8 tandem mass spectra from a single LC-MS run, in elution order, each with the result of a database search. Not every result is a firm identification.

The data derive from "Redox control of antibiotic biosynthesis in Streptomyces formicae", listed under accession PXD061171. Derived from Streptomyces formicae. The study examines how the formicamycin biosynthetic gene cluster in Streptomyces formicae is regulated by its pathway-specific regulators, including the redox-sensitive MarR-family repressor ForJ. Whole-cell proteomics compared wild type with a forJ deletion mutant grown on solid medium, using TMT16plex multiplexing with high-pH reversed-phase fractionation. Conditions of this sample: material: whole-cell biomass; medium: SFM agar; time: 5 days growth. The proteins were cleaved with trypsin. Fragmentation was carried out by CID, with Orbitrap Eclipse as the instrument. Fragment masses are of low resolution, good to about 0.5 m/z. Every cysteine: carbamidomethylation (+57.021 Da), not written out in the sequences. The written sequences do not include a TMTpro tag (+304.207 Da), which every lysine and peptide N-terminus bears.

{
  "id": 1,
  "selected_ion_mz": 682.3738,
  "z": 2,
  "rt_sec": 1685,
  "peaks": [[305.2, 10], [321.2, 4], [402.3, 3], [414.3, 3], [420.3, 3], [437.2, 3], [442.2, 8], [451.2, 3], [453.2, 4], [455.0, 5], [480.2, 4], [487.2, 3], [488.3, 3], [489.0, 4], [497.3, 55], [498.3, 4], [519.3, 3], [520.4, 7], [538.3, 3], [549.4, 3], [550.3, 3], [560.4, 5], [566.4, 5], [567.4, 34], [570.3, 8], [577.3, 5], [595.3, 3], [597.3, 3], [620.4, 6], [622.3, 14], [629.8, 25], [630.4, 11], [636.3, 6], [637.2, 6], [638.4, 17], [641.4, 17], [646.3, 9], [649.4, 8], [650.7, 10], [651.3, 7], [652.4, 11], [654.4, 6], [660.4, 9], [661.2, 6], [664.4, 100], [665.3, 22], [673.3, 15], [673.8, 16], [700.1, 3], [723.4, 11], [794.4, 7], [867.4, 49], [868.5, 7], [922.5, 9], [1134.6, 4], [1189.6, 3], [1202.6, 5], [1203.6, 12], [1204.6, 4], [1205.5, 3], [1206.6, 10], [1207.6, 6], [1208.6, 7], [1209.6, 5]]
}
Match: HQAPEPPQR
Assignment confidence: confident
Close rivals: none
Precursor error: +0.1 ppm; Bond coverage: 5 of 8; Protein: histidine kinase (KY5_5722c, A0A291QG21); Organism: Streptomyces formicae
Peak annotations: 497.3 y4 | 723.4 y6 +PE | 794.4 y7 +A | 922.5 y8 +Q | 442.2 b1 +H | 570.3 b2 +Q | 641.4 b3 +A | 867.4 b5 +PE | 1189.6 b8 +PPQ | 480.2 y4-NH3 | 414.3 a1 | 673.3 p-H2O++ | 498.3 y4 isotope | 868.5 b5 isotope

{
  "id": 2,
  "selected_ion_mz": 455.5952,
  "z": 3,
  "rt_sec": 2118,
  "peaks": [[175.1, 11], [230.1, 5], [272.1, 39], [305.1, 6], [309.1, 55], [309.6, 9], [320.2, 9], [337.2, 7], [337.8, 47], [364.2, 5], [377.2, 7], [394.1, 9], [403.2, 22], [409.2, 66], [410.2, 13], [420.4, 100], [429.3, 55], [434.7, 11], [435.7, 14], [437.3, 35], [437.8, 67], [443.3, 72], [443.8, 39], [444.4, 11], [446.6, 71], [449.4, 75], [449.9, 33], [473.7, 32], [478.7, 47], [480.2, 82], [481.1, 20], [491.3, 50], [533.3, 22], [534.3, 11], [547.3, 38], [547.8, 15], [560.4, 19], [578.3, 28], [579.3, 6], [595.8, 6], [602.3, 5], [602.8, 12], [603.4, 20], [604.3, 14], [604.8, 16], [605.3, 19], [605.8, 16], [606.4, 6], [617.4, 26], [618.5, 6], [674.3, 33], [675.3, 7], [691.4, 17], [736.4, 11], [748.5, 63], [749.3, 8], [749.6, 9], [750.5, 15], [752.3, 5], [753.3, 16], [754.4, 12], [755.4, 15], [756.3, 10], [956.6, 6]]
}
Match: SVSLGHAHPR
Assignment confidence: confident
Close rivals: none
Precursor error: -0.5 ppm; Bond coverage: 8 of 9; Protein: Glutamate-1-semialdehyde aminotransferase (KY5_0147c, A0A291Q0Z0); Organism: Streptomyces formicae
Peak annotations: 175.1 y1 +R | 272.1 y2 +P | 409.2 y3 +H | 480.2 y4 +A | 617.4 y5 +H | 309.1 y5++ | 674.3 y6 +G | 337.8 y6++ | 394.1 y7++ +L | 437.8 y8++ +S | 491.3 b2 +SV | 578.3 b3 +S | 691.4 b4 +L | 748.5 b5 +G | 443.3 b6++ +H | 956.6 b7 +A | 478.7 b7++ | 547.3 b8++ +H | 595.8 b9++ +P | 560.4 b3-H2O | 364.2 a1 | 449.9 p-H2O+++ | 410.2 y3 isotope | 481.1 y4 isotope | 579.3 b3 isotope | 618.5 y5 isotope | 675.3 y6 isotope | 749.3 b5 isotope

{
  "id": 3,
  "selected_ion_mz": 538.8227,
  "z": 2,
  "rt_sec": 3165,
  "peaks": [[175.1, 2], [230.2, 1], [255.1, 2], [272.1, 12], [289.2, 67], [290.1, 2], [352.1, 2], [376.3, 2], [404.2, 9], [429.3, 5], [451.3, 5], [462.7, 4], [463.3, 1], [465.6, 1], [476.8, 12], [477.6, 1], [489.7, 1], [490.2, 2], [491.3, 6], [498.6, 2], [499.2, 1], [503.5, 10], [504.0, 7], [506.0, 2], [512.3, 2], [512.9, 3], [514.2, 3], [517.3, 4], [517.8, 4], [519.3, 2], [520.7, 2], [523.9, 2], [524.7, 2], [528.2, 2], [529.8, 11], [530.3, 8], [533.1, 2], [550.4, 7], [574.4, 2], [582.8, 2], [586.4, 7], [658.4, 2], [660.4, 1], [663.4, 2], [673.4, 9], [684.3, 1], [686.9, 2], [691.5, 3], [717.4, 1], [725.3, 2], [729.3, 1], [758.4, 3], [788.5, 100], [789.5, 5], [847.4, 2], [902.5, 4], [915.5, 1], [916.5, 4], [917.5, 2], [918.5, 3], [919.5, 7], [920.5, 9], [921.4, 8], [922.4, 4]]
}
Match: VLGAAADR
Assignment confidence: possible
Close rivals: none
Peak annotations: 503.5 y5 | 673.4 y7 +LG | 404.2 b1 +V | 517.3 b2 +L | 902.5 b7 | 272.1 y2-H2O | 529.8 p-H2O++

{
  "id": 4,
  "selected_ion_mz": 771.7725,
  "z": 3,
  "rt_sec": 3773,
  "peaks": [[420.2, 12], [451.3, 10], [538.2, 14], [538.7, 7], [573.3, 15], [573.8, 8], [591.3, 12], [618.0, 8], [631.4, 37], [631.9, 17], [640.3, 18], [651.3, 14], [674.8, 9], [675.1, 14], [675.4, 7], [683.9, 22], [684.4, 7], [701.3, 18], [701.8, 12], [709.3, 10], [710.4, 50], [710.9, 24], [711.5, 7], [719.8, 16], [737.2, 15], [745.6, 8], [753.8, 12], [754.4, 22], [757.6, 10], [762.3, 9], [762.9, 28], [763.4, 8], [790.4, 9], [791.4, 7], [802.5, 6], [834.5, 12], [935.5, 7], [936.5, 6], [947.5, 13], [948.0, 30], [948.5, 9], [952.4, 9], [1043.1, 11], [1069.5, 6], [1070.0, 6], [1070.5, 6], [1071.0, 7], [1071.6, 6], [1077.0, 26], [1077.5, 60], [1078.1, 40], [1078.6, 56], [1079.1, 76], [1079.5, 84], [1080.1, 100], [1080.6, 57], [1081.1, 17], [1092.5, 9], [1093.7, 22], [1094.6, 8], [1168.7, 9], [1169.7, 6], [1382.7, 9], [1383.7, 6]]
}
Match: DAGLEAAGRPGVITYSK
Assignment confidence: probable
Close rivals: none
Precursor error: -1.2 ppm; Bond coverage: 8 of 16; Protein: FO synthase (KY5_3501c, A0A291Q9Z5); Organism: Streptomyces formicae
Peak annotations: 451.3 y1 +K | 538.2 y2 +S | 701.3 y3 +Y | 802.5 y4 +T | 1071.6 y7 +GVI | 1168.7 y8 +P | 762.9 y12++ | 948.0 y16++ | 420.2 b1 +D | 790.4 b5 | 573.3 b9++ | 684.4 y3-NH3 | 1169.7 y8 isotope

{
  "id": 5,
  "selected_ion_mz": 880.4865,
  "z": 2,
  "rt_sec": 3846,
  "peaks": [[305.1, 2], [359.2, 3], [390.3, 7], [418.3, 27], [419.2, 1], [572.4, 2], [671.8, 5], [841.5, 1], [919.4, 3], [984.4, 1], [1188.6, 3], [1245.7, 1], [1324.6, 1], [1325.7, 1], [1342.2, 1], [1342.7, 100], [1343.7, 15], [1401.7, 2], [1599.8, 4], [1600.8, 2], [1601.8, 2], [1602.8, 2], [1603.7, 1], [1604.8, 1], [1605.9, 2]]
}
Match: IPGPATPYQGDIAR
Assignment confidence: probable
Close rivals: none
Precursor error: -0.3 ppm; Bond coverage: 4 of 13; Protein: Geranyl diphosphate 2-C-methyltransferase (KY5_0685, A0A291Q2F3); Organism: Streptomyces formicae
Peak annotations: 359.2 y3 +IAR | 919.4 y8 | 1188.6 y11 +PAT | 1342.7 y13 +PG | 671.8 y13++ | 418.3 b1 +I | 572.4 b3 +PG | 841.5 b6 +PAT | 1401.7 b11 | 1324.6 y13-H2O | 390.3 a1 | 419.2 b1 isotope | 1343.7 y13 isotope

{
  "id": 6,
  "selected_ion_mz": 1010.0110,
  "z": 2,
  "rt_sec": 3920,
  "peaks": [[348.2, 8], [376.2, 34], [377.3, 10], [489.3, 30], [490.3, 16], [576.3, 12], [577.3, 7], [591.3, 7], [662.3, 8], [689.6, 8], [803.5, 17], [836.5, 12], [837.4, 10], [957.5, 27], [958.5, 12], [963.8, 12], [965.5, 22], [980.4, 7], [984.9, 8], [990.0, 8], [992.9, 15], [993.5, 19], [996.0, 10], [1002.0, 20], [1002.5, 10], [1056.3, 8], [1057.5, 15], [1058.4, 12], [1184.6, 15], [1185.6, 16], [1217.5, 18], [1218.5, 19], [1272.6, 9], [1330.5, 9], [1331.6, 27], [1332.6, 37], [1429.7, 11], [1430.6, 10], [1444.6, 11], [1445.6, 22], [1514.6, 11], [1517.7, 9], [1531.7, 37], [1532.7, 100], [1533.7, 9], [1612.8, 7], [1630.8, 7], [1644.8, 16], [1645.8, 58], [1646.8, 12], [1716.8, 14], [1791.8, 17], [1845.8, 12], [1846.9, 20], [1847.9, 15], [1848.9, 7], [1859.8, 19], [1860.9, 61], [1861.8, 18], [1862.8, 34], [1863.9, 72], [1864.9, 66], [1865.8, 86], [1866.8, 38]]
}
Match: AISLNCGYSSASLSER
Assignment confidence: probable
Close rivals: none
Precursor error: +0.5 ppm; Bond coverage: 9 of 15; Protein: MrfA-like Zn-binding domain-containing protein (KY5_6043, A0A291QH79); Organism: Streptomyces formicae
Peak annotations: 591.3 y5 | 662.3 y6 +A | 836.5 y8 +SS | 1056.3 y10 +GY | 1330.5 y12 +NC | 376.2 b1 +A | 489.3 b2 +I | 576.3 b3 +S | 689.6 b4 +L | 803.5 b5 +N | 1002.5 b7-H2O | 348.2 a1 | 377.3 b1 isotope

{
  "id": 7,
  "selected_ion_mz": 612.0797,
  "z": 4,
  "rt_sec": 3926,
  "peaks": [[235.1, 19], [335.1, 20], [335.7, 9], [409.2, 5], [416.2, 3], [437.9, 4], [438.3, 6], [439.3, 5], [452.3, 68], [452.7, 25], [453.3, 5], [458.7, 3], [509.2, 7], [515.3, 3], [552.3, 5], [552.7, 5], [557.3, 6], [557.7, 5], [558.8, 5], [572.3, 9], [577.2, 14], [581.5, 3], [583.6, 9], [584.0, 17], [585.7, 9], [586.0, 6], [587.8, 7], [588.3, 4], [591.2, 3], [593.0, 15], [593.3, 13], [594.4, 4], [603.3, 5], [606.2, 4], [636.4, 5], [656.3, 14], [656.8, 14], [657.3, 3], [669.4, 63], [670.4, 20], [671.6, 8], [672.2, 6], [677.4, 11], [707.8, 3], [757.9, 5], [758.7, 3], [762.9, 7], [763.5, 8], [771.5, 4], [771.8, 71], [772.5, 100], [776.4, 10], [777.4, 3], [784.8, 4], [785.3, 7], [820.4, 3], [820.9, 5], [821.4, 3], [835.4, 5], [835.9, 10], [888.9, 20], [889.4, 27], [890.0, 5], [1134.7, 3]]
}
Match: WDAVTGTVHAAEPHPGVAAVR
Assignment confidence: confident
Close rivals: none
Precursor error: +0.5 ppm; Bond coverage: 13 of 20; Protein: Trehalose 6-phosphate phosphatase (KY5_3677c, A0A291QB58); Organism: Streptomyces formicae
Peak annotations: 416.2 y4 | 515.3 y5 +V | 572.3 y6 +G | 669.4 y7 +P | 335.1 y7++ | 452.3 y9++ +PH | 552.3 y11++ +AE | 587.8 y12++ +A | 656.3 y13++ +H | 784.8 y16++ +GTV | 835.9 y17++ +T | 606.2 b2 +WD | 677.4 b3 +A | 776.4 b4 +V | 1134.7 b8 | 771.8 b12++ | 820.4 b13++ +P | 889.4 b14++ +H | 593.0 b14+++ | 670.4 y7 isotope | 777.4 b4 isotope

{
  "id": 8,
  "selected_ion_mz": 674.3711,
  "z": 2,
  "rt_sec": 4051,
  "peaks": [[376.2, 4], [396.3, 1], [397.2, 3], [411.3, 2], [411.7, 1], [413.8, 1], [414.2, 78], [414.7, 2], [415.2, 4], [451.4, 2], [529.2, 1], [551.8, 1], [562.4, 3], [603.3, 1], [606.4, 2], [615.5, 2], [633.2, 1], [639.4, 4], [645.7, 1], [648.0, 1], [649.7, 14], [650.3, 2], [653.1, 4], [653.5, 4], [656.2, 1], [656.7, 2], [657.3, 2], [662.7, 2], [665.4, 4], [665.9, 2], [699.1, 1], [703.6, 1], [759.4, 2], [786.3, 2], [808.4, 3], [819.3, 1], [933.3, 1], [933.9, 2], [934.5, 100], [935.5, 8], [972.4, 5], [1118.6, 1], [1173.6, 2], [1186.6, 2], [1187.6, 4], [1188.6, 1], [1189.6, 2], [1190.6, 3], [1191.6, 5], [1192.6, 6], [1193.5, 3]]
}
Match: AWSGLDPAAR
Assignment confidence: confident
Close rivals: none
Precursor error: +0.7 ppm; Bond coverage: 3 of 9; Protein: High-affnity carbon uptake protein Hat/HatR (KY5_4304c, A0A291QCH2); Organism: Streptomyces formicae
Peak annotations: 414.2 y4 | 972.4 y9 | 376.2 b1 +A | 562.4 b2 +W | 934.5 b6 | 397.2 y4-NH3 | 665.4 p-H2O++ | 935.5 b6 isotope